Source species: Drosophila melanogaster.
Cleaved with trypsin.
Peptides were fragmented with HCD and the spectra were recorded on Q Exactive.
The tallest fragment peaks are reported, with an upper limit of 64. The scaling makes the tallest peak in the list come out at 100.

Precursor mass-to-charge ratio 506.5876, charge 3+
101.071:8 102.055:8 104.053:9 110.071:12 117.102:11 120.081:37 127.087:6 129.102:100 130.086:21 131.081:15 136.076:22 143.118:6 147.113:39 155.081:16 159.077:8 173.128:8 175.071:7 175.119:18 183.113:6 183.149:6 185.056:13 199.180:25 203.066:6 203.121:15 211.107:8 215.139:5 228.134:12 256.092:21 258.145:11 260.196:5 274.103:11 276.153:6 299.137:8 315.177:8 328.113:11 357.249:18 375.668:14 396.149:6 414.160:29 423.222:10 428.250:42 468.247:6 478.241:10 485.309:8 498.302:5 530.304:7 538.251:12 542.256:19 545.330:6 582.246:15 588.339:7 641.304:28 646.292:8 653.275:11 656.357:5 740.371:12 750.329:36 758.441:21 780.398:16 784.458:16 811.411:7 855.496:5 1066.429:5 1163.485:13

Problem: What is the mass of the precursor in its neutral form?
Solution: By the relation M = (m/z − 1.00728) × 3, M is 1516.741 Da.

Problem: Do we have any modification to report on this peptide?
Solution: No modification to report.

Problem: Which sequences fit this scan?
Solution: IIKPGGSDPDDFEK - confident, 99%

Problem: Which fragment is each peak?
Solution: 102.055 imm E, 120.081 imm F, 129.102 y1-18, 130.086 y1-17, 147.113 y1, 199.180 a2, 258.145 y2-18, 276.153 y2, 299.137 PGGS internal, 328.113 DPD internal, 375.668 y6^2+, 414.160 PGGSD internal, 423.222 y3, 538.251 y4, 582.246 y11^2+, 646.292 y12^2+, 653.275 y5, 750.329 y6, 1066.429 y10, 1163.485 y11

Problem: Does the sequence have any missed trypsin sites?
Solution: None.

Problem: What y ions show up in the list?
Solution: y1, y2, y3, y4, y5, y6, y10, y11 and y12.